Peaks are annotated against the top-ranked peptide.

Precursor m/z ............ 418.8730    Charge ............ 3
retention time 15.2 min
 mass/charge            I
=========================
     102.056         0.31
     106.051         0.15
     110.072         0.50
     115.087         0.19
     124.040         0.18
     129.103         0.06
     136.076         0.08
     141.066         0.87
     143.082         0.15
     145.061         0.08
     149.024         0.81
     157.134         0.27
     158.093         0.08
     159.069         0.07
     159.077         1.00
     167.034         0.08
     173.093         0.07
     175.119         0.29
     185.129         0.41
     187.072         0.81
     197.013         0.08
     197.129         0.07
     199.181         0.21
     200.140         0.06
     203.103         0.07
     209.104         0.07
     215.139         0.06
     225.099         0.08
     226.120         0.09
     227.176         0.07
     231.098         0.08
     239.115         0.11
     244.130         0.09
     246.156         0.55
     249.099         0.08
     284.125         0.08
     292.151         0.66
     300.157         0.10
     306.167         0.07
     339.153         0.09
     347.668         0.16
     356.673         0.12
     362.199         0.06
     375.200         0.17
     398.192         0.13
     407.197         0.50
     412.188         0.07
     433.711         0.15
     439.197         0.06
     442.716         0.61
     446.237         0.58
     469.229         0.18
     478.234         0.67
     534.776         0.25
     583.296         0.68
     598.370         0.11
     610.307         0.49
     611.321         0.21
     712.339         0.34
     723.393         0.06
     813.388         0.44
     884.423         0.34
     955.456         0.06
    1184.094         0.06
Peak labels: y1 at 175.119; y2 at 246.156; y3 at 375.200; y4 at 446.237; y5 at 583.296; y5++ at 292.151; y6 at 712.339; y6++ at 356.673; y7 at 813.388; y7++ at 407.197; y8 at 884.423; y8++ at 442.716; y9 at 955.456; y9++ at 478.234; y10++ at 534.776; b2 at 187.072; b3 at 300.157; y1-NH3 at 158.093; y6-H2O++ at 347.668; y7-H2O++ at 398.192; y8-H2O++ at 433.711; y9-H2O++ at 469.229; a2 at 159.077; int(AA-CO) at 115.087; int(AA) at 143.082; int(LA-CO) at 157.134; int(AT) at 173.093; int(LA) at 185.129; int(TE-CO) at 203.103; int(HA) at 209.104; int(AAT-H2O) at 226.120; int(TE) at 231.098; int(AAT) at 244.130; int(ATEH) at 439.197; Imm-E at 102.056; Imm-H at 110.072
Peptide call: GELAATEHAEAR
Match confidence: 99%
Modifications: none
Calculated mass: 1253.6000 Da
Protein: Conserved protein (Rv3688c, I6X831)
Location: 76-87
Organism: Mycobacterium tuberculosis
Neutral mass: 1253.597 Da

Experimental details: Organisms in this study: Homo sapiens and Mycobacterium tuberculosis H37Rv. Recorded for this sample: material: exhaled breath condensate; extract: total protein, trypsin digest. The peptides result from digestion with trypsin. Acquisition was done on Q Exactive HF-X.